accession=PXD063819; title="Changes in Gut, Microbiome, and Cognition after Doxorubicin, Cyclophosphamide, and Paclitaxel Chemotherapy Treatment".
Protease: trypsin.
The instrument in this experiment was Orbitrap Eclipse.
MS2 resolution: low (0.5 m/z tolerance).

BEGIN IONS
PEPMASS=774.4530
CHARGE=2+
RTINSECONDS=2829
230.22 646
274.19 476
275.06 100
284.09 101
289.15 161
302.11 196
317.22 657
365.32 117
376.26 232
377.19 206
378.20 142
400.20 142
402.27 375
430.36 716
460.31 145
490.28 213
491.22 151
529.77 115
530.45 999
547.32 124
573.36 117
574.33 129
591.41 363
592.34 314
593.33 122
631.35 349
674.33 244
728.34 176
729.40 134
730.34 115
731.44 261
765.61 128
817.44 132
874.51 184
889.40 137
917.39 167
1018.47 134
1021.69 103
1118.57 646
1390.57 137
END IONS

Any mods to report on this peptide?
Yes, the peptide carries a TMT 6/10/11-plex tag on the N-terminus and a TMT 6/10/11-plex tag on K10.

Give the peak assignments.
y1 +K[TMT6plex] (376.26); y3 +PG (530.45); y4 +T (631.35); y5 +W (817.44); y6 +G (874.51); y7 +F (1021.69); y8 +P (1118.57); b1 +[TMT6plex]-S (317.22); b2 +L (430.36); b4 +PF (674.33); b5 +G (731.44); b6 +W (917.39); b7 +T (1018.47); y5-H2O²⁺ (400.20); a1 (289.15); a2 (402.27); precursor-H2O²⁺ (765.61)

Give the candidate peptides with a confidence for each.
[TMT6plex]-SLPFGWTPGK[TMT6plex] 0.99